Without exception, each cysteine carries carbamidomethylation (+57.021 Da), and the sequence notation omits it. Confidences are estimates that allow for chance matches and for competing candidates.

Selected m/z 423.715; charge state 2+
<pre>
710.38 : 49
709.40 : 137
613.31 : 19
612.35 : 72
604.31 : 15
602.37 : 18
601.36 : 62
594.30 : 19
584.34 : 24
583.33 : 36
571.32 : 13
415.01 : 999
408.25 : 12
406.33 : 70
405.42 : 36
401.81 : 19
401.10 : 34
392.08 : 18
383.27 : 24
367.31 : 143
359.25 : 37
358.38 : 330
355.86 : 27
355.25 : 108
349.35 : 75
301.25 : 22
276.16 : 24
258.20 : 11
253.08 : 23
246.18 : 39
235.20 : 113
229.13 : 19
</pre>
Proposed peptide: HPTQHNL 98%
Monoisotopic mass: 845.4144 Da; Matched intensity: 76%; Bonds covered: 5 of 6; From protein: Pro-epidermal growth factor (EGF, P01133); Species: Homo sapiens; Precursor neutral mass: 845.415 Da; Peptide ends: one end was not made by the enzyme; Order not shown by the fragments: T3-Q4
Assigned peaks: p-H2O++ = 415.01; b6++ = 358.38; y6 = 709.40; b2 = 235.20; y6++ = 355.25; y5 = 612.35; b5 = 601.36; y6 isotope = 710.38; y2 = 246.18; b5-H2O = 583.33; y3 = 383.27; y5 isotope = 613.31; b5 isotope = 602.37

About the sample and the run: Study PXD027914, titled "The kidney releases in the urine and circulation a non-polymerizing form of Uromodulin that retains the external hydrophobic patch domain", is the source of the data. Sample source (organism): Homo sapiens. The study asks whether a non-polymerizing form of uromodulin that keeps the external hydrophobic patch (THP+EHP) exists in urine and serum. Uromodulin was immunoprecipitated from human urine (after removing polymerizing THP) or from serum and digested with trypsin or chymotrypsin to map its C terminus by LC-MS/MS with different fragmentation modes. Sample conditions: method: Orbitrap Fusion Lumos, trypsin digest, CID. The digestion used trypsin. The fragmentation method was CID. Fragments were measured at unit resolution, so match them within 0.5 m/z.